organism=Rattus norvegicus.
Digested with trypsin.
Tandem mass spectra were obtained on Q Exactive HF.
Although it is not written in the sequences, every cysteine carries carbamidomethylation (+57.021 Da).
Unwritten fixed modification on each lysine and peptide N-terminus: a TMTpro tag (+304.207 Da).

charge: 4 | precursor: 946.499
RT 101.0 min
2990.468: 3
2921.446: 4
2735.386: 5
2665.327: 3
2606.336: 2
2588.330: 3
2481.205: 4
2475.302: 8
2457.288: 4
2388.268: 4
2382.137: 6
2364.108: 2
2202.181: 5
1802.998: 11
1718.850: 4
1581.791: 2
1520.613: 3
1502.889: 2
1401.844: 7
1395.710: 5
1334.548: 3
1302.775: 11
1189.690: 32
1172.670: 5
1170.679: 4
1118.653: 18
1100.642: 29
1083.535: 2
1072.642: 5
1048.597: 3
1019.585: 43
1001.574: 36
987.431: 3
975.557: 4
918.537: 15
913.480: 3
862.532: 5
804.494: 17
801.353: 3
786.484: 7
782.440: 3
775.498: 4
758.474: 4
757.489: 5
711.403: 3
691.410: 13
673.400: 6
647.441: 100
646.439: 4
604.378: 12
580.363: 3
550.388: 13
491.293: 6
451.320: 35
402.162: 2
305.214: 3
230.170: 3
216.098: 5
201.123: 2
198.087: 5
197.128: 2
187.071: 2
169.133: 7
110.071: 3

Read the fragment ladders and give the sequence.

The precursor ion at m/z 946.499 carries charge 4+, so its neutral mass is 3781.967 Da.

Take water plus a proton (19.018) as the start and read the y series from the C-terminus:
y1 451.320: +432.302 = K(+304.21)
y2 550.388: +99.068 = V
y3 647.441: +97.053 = P
y4 775.498: +128.057 = Q
y5 862.532: +87.034 = S
y? 1048.597: +186.065 = a gap that could be W, or A + D, or E + G
y? 1395.710: +347.113 = an unassigned stretch
y? 1581.791: +186.081 = W
y? 1718.850: +137.059 = H
y? 2382.137: +663.287 = an unassigned stretch
y? 2481.205: +99.068 = V
y? 2665.327: +184.122 = a gap that could be A + L/I
How far from the last y ion to MH+? 1117.65 = an unassigned stretch

b-ion series, N-terminus onward, starting at 1.007 (a proton):
b1 491.293: +490.286 = W with the terminal +304.21
b2 604.378: +113.085 = L/I
b3 691.410: +87.032 = S
b4 804.494: +113.084 = L/I
b5 918.537: +114.043 = N
b6 1019.585: +101.048 = T
b7 1118.653: +99.068 = V
b8 1189.690: +71.037 = A
b9 1302.775: +113.085 = L/I
b10 1401.844: +99.069 = V
b11 1502.889: +101.045 = T
b? 1802.998: +300.109 = a gap that could be H + Y, or N + W
b? 2202.181: +399.183 = an unassigned stretch
b? 2388.268: +186.087 = W
b? 2475.302: +87.034 = S
b? 2606.336: +131.034 = M
b? 2735.386: +129.050 = E
b? 2921.446: +186.060 = a gap that could be W, or A + D, or E + G

Between the cleavages of b 1802.998 and y 1718.850, by the precursor mass: 262.13 = a gap that could be V + Y

Putting the steps together: WLSLNTVALVT{300.109}{262.13}HWSME{186.060}SQPVK. This is not a full sequence. Each L may be isoleucine.

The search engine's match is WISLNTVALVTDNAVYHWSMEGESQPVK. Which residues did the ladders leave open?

- DNA: calculated 300.107, observed 300.109
- VY: calculated 262.132, observed 262.13
- GE: calculated 186.064, observed 186.060
Total: 3781.963 Da calculated, 3781.967 Da from the precursor.

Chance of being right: 99%
Annotated peaks: 110.07 [immonium H]; 169.13 [int PV-CO]; 187.07 [int EG]; 197.13 [int PV]; 198.09 [int NT-H2O]; 201.12 [int IS]; 216.10 [int NT]; 305.21 [whole tag]; 402.16 [int TDNA]; 451.32 [y1]; 491.29 [b1]; 550.39 [y2]; 604.38 [b2]; 647.44 [y3]; 673.40 [b3-H2O]; 691.41 [b3]; 757.49 [y4-H2O]; 758.47 [y4-NH3]; 775.50 [y4]; 786.48 [b4-H2O]; 804.49 [b4]; 862.53 [y5]; 918.54 [b5]; 1001.57 [b6-H2O]; 1019.59 [b6]; 1048.60 [y7]; 1083.54 [y16^2]; 1100.64 [b7-H2O]; 1118.65 [b7]; 1172.67 [b8-NH3]; 1189.69 [b8]; 1302.78 [b9]; 1395.71 [y10]; 1401.84 [b10]; 1502.89 [b11]; 1581.79 [y11]; 1718.85 [y12]; 1803.00 [b14]; 2202.18 [b17]; 2364.11 [y18-H2O]; 2382.14 [y18]; 2388.27 [b18]; 2457.29 [b19-H2O]; 2475.30 [b19]; 2481.21 [y19]; 2588.33 [b20-H2O]; 2606.34 [b20]; 2665.33 [y21]; 2735.39 [b21]; 2921.45 [b23]; 2990.47 [b24-H2O]